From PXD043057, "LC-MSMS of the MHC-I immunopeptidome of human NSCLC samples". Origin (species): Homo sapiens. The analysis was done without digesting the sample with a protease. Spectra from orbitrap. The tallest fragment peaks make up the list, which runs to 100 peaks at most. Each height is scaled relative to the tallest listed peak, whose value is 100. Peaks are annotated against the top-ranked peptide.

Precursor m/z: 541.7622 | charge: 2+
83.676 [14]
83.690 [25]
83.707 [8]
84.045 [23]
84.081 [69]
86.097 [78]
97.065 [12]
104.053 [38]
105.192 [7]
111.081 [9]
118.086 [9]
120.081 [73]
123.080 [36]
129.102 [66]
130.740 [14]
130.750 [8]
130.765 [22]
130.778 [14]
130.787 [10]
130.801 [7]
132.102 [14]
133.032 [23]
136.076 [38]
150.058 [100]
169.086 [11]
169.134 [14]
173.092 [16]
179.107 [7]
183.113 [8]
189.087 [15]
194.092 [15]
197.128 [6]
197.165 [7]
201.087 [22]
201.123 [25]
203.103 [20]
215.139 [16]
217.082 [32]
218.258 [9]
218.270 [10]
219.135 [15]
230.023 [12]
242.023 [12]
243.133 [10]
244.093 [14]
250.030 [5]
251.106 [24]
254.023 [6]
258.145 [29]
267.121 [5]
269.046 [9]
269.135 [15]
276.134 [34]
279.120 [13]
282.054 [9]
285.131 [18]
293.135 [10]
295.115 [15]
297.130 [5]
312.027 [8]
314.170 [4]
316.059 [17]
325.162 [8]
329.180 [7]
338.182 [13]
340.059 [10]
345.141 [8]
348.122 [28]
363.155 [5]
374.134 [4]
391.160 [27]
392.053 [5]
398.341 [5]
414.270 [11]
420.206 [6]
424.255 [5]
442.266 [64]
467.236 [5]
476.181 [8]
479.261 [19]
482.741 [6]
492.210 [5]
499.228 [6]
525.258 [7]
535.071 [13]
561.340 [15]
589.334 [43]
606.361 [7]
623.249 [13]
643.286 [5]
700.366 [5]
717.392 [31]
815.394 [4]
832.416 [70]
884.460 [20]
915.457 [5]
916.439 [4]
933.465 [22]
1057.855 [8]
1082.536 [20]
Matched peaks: 84.045: immonium E-H2O; 84.081: immonium K-NH3; 86.097: immonium L/I; 104.053: immonium M; 120.081: immonium F; 150.058: y1; 251.106: y2; 258.145: b2; 314.170: int(EAI); 329.180: b3; 345.141: int(QDT); 348.122: y3-H2O; 391.160: int(FQD); 414.270: a4; 424.255: b4-H2O; 442.266: b4; 467.236: b8++; 476.181: y4-H2O; 492.210: int(FQDT); 561.340: a5; 589.334: b5; 623.249: y5-H2O; 700.366: b6-NH3; 717.392: b6; 815.394: b7-NH3; 832.416: b7; 915.457: b8-H2O; 916.439: b8-NH3; 933.465: b8
Sequence: KEAIFQDTM
Estimated confidence: confident
Could also be: none
Mods: none; Formula: C47H75N11O16S; Theoretical neutral mass: 1081.5114 Da; Explained intensity: 46%; Cleavages seen: 7 of 8; Protein match: Pulmonary surfactant-associated protein B (SFTPB, P07988); Species: Homo sapiens; Residues the ladder does not order: K1-E2